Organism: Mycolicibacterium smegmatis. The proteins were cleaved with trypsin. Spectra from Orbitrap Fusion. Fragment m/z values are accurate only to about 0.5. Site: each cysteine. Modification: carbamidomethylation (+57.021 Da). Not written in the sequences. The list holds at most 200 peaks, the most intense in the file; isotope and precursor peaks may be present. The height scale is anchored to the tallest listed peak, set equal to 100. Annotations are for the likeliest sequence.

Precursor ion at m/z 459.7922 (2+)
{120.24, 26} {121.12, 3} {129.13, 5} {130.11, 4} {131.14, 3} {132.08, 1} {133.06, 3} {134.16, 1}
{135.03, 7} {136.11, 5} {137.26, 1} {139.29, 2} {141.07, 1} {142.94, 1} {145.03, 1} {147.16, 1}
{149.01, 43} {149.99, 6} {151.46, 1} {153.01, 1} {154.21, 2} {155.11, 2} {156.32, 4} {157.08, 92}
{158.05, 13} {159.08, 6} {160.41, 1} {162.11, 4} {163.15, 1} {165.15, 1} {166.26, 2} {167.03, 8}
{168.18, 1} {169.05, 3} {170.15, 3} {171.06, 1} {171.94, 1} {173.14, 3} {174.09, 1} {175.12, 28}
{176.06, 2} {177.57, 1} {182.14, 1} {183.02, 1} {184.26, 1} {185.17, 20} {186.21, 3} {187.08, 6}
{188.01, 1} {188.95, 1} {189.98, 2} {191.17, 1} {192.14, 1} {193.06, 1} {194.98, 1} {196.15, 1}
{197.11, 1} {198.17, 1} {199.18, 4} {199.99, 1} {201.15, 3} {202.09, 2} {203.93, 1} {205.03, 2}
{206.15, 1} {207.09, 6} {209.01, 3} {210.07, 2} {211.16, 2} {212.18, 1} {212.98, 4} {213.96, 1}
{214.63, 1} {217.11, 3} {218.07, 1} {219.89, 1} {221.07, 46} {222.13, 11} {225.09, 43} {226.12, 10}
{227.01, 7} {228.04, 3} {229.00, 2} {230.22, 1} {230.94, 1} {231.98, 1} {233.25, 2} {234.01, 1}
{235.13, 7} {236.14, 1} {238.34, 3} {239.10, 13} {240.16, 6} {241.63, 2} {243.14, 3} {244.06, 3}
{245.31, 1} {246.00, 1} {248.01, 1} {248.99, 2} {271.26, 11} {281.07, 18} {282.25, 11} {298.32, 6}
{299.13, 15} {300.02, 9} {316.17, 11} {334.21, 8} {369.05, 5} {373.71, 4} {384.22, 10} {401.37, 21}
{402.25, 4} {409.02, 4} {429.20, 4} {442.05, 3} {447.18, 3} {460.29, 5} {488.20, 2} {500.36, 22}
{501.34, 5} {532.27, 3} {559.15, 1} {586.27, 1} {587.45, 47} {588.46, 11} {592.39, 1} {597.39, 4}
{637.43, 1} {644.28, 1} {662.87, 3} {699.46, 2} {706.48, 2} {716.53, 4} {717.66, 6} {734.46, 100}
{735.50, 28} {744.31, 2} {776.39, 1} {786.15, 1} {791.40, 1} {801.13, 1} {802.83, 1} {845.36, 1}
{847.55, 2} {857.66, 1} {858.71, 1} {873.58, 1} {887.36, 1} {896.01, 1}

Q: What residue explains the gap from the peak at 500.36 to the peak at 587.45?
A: The observed gap, 87.09, agrees with the residue mass of serine (S), 87.03.

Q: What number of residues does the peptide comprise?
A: Number of residues: 8.

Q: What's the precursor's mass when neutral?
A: Applying (m/z − 1.00728) × 2 yields 917.570 Da.

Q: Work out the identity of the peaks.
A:
  175.12 y1+ +R
  401.37 y3+ +LL
  500.36 y4+ +V
  587.45 y5+ +S
  734.46 y6+ +F
  185.17 b2+ +AI
  271.26 y2-NH3+
  384.22 y3-NH3+
  157.08 a2+ or y1-H2O+
  120.24 immonium F
  402.25 y3+ isotope
  501.34 y4+ isotope
  588.46 y5+ isotope
  735.50 y6+ isotope

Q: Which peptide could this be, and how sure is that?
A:
1) AIFSVLLR | high

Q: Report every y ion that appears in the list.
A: y1, y3, y4, y5 and y6.

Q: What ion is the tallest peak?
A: m/z 734.46 represents y6+, namely the last 6 residues (FSVLLR), charge 1+.